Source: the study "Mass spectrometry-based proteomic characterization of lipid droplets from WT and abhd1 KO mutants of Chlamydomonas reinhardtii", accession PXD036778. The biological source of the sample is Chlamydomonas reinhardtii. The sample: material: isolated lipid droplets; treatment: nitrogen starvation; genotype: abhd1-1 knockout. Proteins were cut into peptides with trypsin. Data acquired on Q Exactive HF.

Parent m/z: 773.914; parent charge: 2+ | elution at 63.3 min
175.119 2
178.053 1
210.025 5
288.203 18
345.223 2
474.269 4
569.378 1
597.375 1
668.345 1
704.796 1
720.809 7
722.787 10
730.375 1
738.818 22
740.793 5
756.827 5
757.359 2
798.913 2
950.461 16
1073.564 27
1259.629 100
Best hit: LVVREPYTDADLR
Estimated confidence: 0.90
Formula: C68H111N19O22
Share of listed intensity explained: 72%
From protein: Uncharacterized protein (CHLRE_08g375350v5, A0A2K3DHN3)
Position in protein: 65-77
Organism: Chlamydomonas reinhardtii
Residues whose order the peaks leave open: L1-E5, P6-D9, A10-D11
Annotated peaks: 1259.63 -> b11+; 1073.56 -> b9+; 288.20 -> y2+; 950.46 -> y8+; 474.27 -> y4+; 175.12 -> y1+; 597.38 -> b5+; 569.38 -> a5+